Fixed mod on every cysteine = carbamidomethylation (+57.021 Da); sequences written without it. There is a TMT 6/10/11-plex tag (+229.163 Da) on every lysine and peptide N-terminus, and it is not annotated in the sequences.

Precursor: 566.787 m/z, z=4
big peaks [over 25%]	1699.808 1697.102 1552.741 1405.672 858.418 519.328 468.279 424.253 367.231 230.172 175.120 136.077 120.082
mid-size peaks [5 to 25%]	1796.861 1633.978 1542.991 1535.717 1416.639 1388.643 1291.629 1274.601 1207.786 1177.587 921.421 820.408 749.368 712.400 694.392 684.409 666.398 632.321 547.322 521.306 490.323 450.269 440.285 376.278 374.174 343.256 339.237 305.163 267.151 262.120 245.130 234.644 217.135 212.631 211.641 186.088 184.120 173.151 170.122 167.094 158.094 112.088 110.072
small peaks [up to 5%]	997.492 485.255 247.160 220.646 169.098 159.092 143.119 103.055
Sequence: HTPFFNNYRPQ(deam)FYFR, probability 0.95
Formula: C107[13C]4H147N26[15N]O25 | Taxon: Cupriavidus necator | Residues the ladder does not order: Y8-R9, P10-Q11, Y13-F14
Peak identities:
  110.072 immonium H
  112.088 immonium R-17
  120.082 immonium F
  136.077 immonium Y
  158.094 y1-17
  175.120 y1
  184.120 b1^2
  217.135 internal PF-28
  230.172 tag ion
  234.644 b2^2
  245.130 internal PF
  262.120 internal FN
  305.163 y2-17
  339.237 a1
  367.231 b1
  374.174 internal PQ(deam)F
  440.285 a2
  450.269 b2-18
  468.279 b2
  485.255 y3
  547.322 b3-18
  632.321 y4
  684.409 a4
  694.392 b4-18
  712.400 b4
  858.418 y6
  997.492 y7-17
  1177.587 y8
  1274.601 y9-17
  1291.629 y9
  1388.643 y10-17
  1405.672 y10
  1535.717 y11-17
  1552.741 y11
  1699.808 y12
  1796.861 y13

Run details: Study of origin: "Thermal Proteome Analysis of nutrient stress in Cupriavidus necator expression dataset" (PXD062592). The biological material was derived from Cupriavidus necator H16. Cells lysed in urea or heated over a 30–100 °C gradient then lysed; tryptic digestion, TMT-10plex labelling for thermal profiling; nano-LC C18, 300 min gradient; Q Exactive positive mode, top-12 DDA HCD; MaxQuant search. Protein digestion was performed with trypsin. Spectra from Q Exactive. The peak lists were processed by MaxQuant, which moves fragments of known charge to their 1+ m/z.